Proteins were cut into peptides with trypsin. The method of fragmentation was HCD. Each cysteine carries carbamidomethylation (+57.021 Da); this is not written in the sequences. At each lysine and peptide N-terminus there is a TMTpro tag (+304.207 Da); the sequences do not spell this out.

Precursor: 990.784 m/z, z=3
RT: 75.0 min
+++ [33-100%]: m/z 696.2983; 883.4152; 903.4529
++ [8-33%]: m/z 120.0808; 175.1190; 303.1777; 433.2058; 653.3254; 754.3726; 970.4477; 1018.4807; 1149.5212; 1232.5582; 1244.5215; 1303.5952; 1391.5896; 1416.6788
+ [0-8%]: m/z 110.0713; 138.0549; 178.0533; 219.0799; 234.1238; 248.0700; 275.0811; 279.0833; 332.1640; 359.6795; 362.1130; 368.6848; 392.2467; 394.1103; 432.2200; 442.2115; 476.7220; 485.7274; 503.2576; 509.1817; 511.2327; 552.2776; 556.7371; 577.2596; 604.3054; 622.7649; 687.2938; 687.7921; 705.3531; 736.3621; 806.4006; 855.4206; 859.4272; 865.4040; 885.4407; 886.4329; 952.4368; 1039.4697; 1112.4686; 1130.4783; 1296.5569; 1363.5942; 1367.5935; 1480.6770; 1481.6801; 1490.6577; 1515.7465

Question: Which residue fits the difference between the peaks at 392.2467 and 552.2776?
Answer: Spacing 160.0309 -> cysteine (C) with carbamidomethylation, residue mass 160.0306.

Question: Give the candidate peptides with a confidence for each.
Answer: SCTTESCNFVLAM[Oxidation]MDPTTTAEQR
Conf.: confident

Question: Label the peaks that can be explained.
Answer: 120.0808: imm. F; 175.1190: y(1); 219.0799: internal AM[Oxidation]; 248.0700: internal SC; 275.0811: internal CN; 279.0833: internal M[Oxidation]M; 303.1777: y(2); 332.1640: internal LAM[Oxidation]; 362.1130: internal SCN; 392.2467: b(1); 394.1103: internal M[Oxidation]MD; 432.2200: y(3); 503.2576: y(4); 509.1817: internal SCNF; 552.2776: b(2); 604.3054: y(5); 653.3254: b(3); 705.3531: y(6); 736.3621: b(4)-H2O; 754.3726: b(4); 806.4006: y(7); 855.4206: a(5); 865.4040: b(5)-H2O; 883.4152: b(5); 885.4407: y(8)-H2O; 886.4329: y(8)-NH3; 903.4529: y(8); 952.4368: b(6)-H2O; 970.4477: b(6); 1018.4807: y(9); 1112.4686: b(7)-H2O; 1130.4783: b(7); 1149.5212: y(10); 1232.5582: y(11)-CH4SO; 1244.5215: b(8); 1296.5569: y(11); 1303.5952: y(12)-CH4SO; 1363.5942: a(9); 1367.5935: y(12); 1391.5896: b(9); 1416.6788: y(13)-CH4SO; 1480.6770: y(13); 1481.6801: y(13) M+1; 1490.6577: b(10); 1515.7465: y(14)-CH4SO

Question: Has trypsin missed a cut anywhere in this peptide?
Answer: Zero.

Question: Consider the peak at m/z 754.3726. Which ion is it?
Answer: The identity of the m/z 754.3726 peak is b(4): the first 4 residues (SCTT), charge 1+.

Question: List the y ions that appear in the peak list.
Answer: y1, y2, y3, y4, y5, y6, y7, y8, y9, y10, y11, y12 and y13.